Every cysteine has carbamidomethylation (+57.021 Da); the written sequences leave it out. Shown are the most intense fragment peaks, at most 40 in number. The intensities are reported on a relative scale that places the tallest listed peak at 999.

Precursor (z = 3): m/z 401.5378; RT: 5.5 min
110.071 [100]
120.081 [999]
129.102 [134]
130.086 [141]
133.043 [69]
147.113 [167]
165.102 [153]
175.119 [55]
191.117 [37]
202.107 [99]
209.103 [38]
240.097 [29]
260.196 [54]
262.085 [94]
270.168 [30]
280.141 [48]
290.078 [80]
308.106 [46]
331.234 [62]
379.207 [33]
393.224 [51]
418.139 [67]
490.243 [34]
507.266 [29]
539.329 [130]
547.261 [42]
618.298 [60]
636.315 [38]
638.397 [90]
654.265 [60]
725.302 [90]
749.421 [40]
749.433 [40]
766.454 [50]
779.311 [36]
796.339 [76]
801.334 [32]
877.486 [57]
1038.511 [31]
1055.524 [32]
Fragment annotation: 147.113 is y1 +K | 260.196 is y2 +I | 331.234 is y3 +A | 539.329 is y5 +HA | 270.168 is y5 2+ | 638.397 is y6 +V | 766.454 is y7 +Q | 1055.524 is y9 +CE | 308.106 is b2 +FC | 801.334 is b6 | 129.102 is y1-H2O | 130.086 is y1-NH3 | 749.433 is y7-NH3 | 877.486 is y8-H2O | 1038.511 is y9-NH3 | 209.103 is int HA | 262.085 is int CE-CO | 280.141 is int HAA | 290.078 is int CE | 379.207 is int VHAA | 393.224 is int HAAI | 418.139 is int CEQ | 110.071 is imm. H | 120.081 is imm. F | 133.043 is imm. C(cam)
Peptide candidates:
1) FCEQVHAAIK: 99%
PTMs: only the fixed ones
Calculated monoisotopic mass: 1201.5914 Da
Precursor mass error: +0.2 ppm
Matched intensity: 75%
Backbone bonds with an ion: 9 of 9
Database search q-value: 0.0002
Precursor neutral mass: 1201.592 Da
Order not shown by the fragments: none

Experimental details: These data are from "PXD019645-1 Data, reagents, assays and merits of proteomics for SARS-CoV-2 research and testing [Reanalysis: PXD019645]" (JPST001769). Digested with trypsin. The mass spectrometer used for acquisition was Orbitrap Fusion Lumos.